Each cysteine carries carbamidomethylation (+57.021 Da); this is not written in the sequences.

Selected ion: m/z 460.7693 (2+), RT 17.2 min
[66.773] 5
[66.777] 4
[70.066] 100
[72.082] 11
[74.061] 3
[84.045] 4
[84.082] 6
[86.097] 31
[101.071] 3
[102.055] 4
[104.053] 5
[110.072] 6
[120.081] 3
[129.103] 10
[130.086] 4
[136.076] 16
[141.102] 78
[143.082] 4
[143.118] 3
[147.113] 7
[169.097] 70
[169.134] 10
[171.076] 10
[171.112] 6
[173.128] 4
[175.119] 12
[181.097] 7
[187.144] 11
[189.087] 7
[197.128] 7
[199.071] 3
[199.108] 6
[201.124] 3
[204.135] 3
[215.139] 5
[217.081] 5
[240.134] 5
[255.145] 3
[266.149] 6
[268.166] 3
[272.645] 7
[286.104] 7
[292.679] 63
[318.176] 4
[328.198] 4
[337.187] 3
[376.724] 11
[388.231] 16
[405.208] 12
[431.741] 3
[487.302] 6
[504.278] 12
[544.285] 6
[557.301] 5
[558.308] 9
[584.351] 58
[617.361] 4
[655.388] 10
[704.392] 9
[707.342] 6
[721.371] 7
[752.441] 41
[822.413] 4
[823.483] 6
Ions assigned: y1+ at 175.119 | y4+ at 388.231 | y5+ at 487.302 | y6+ at 584.351 | y6++ at 292.679 | y7+ at 655.388 | y7++ at 328.198 | y8+ at 752.441 | y8++ at 376.724 | y9+ at 823.483 | b2+ at 169.097 | b3+ at 266.149 | b4+ at 337.187 | a2+ at 141.102 | AA internal at 143.082 | VA-CO internal at 143.118 | PV-CO internal at 169.134 | VA internal at 171.112 | PV internal at 197.128 | APA internal at 240.134 | APV internal at 268.166 | immonium P at 70.066 | immonium V at 72.082
Hits:
* PAPAPVAAAR	0.99
Modifications: none
Theoretical neutral mass: 919.5240 Da
Error: +0.1 ppm
Matched intensity: 66%
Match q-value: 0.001
Protein: FHA domain protein (MXAN_4648, Q1D3F9)
Protein positions: 37-46
Species: Myxococcus xanthus
Precursor neutral mass: 919.524 Da
Order not shown by the fragments: none

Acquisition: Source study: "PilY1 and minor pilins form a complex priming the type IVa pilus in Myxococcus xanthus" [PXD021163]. Biological source: Myxococcus xanthus DK 1622. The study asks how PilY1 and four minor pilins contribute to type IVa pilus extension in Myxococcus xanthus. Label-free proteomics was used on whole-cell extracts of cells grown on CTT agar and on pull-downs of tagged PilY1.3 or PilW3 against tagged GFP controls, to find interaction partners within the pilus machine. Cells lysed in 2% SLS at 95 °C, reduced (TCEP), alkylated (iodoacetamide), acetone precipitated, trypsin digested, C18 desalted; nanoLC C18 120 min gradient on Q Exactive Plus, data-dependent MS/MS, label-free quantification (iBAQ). Recorded for this sample: strain: DK1622 derivative. Digested with trypsin.